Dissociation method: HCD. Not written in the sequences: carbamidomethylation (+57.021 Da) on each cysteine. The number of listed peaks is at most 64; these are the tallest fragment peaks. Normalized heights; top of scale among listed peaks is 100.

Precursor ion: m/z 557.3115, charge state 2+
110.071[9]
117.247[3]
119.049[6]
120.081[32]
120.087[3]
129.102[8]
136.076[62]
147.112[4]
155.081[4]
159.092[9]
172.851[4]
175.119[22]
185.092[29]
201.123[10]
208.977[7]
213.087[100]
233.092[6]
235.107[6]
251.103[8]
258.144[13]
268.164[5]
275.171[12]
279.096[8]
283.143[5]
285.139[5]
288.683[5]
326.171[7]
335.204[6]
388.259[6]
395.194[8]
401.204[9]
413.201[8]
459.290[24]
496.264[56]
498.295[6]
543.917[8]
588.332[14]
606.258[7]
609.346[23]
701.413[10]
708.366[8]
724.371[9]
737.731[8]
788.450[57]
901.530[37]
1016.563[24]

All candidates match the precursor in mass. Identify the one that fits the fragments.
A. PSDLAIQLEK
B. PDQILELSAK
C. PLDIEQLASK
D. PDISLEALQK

Result: D, PDISLEALQK.

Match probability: 99%
Peak annotations: 129.10 is y1-H2O | 147.11 is y1 | 185.09 is a2 | 201.12 is int IS | 213.09 is b2 | 258.14 is y2-NH3 | 275.17 is y2 | 326.17 is b3 | 388.26 is y3 | 395.19 is b4-H2O | 401.20 is int SLEA | 413.20 is b4 | 459.29 is y4 | 588.33 is y5 | 701.41 is y6 | 788.45 is y7 | 901.53 is y8 | 1016.56 is y9